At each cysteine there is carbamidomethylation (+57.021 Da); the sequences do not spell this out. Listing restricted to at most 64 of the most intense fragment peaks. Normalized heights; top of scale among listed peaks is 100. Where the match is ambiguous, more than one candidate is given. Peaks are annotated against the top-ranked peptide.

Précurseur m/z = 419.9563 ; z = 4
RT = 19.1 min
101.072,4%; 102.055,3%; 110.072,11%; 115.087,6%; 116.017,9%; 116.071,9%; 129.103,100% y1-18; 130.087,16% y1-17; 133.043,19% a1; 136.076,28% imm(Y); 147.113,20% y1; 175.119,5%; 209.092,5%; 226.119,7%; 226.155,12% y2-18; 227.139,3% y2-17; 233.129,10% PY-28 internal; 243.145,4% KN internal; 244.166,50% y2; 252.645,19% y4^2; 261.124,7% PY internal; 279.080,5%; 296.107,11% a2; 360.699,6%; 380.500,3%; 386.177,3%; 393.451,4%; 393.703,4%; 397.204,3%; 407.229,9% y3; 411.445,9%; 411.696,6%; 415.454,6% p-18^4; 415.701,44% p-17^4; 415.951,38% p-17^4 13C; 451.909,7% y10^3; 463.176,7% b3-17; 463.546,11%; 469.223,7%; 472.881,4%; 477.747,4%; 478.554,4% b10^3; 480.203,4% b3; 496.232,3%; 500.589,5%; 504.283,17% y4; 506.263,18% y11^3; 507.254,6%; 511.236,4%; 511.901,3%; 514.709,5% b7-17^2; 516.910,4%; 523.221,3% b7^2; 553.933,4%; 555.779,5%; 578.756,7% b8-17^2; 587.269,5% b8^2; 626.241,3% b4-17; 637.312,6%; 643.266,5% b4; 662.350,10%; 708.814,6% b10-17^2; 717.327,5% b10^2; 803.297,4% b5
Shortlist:
- CYRYCKNKPYPK: near certain, 99%
Modified residues: only the fixed ones; Elemental formula: C75H113N21O19S2; Error: -0.1 ppm; Intensity explained: 73%; Observed mass: 1675.796 Da

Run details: Species: Homo sapiens. The sample: strain: K562; material: cytoplasmic fraction; extract: total protein; method: nanoLC-MS/MS Q Exactive Plus, data-dependent; fraction: unfractionated. Peptides were produced with trypsin as the protease. Method used for fragmentation: HCD.